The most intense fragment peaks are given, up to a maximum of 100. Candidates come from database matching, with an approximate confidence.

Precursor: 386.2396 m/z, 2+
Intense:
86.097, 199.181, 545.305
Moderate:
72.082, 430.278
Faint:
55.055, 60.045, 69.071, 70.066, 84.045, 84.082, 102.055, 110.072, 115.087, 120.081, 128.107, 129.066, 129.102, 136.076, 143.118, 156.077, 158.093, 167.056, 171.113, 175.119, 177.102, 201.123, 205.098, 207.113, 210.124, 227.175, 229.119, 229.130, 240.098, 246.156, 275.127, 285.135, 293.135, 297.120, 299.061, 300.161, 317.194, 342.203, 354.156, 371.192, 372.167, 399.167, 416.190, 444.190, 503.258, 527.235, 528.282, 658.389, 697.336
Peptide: LIDLAAR (highly likely, 90%)
Chemical formula: C34H62N10O10; Matched intensity: 71%; Backbone bonds with an ion: 6 of 6
Assignments: 86.097 -> imm. L/I; 158.093 -> y1-NH3; 175.119 -> y1; 199.181 -> a2; 201.123 -> ID-CO internal; 227.175 -> b2; 229.119 -> ID internal; 229.130 -> y2-NH3; 246.156 -> y2; 300.161 -> DLA internal; 317.194 -> y3; 342.203 -> b3; 371.192 -> DLAA internal; 430.278 -> y4; 528.282 -> y5-NH3; 545.305 -> y5; 658.389 -> y6

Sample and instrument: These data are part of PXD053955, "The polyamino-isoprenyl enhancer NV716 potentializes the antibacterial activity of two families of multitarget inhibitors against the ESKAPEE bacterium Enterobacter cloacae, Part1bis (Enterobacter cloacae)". Organism(s): Enterobacter cloacae. The study tests whether the membrane-permeabilizing enhancer NV716 lets oxadiazolone (OX) and cyclipostin/cyclophostin (CyC) inhibitors act on Enterobacter cloacae. It identifies their protein targets by click-chemistry activity-based protein profiling. Cultures were treated with alkyne probes iBPyneOX or CyC32yne plus NV716, or DMSO plus NV716 as the control. Biotin-clicked proteins were enriched on streptavidin and compared by label-free quantification. Digestion enzyme: trypsin. Spectra were acquired on Q Exactive Plus. Fragments with a clear isotope pattern were recalculated as singly charged ions.